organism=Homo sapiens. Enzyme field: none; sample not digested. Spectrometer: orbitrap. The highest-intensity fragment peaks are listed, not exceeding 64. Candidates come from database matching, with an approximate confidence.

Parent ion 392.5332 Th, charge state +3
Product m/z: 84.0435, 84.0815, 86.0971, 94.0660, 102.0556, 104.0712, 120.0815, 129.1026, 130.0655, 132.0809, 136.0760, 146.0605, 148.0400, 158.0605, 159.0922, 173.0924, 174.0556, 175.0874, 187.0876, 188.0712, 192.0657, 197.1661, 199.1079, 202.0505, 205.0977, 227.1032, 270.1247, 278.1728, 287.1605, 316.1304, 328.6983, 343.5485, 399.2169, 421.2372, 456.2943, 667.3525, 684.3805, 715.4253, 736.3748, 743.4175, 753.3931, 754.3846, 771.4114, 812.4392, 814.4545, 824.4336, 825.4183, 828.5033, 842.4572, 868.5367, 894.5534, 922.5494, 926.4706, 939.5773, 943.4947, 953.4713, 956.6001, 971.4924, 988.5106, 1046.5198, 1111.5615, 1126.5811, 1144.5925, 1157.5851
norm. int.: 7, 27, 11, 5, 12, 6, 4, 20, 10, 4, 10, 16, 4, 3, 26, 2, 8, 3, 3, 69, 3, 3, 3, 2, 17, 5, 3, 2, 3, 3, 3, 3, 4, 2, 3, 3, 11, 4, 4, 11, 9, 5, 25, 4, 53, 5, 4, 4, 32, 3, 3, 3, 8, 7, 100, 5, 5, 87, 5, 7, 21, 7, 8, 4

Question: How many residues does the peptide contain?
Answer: It contains 9 residues.

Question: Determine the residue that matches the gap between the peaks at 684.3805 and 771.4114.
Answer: A difference of 87.0309 is observed; it matches serine (S), residue mass 87.0320.

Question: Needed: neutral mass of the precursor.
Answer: The value is 1174.578 Da, the product of (m/z − 1.00728) and 3.

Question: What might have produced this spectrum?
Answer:
1. RLREESAEW	near certain

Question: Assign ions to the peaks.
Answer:
84.0435: E-H2O immonium
86.0971: L/I immonium
102.0556: E immonium
159.0922: W immonium
187.0876: y1-H2O
205.0977: y1
278.1728: b4^2+
316.1304: y2-H2O
667.3525: b5-NH3
684.3805: b5
743.4175: a6
754.3846: b6-NH3
771.4114: b6
814.4545: a7
824.4336: b7-H2O
825.4183: b7-NH3
842.4572: b7
943.4947: a8
971.4924: b8

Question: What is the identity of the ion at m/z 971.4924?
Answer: m/z 971.4924 = b8; the first 8 residues (RLREESAE), charge 1+.

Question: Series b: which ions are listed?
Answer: b4, b5, b6, b7 and b8.

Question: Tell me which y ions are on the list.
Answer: y1.

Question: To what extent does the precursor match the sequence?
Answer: A theoretical m/z of 392.5316 puts the error at +4.0 ppm.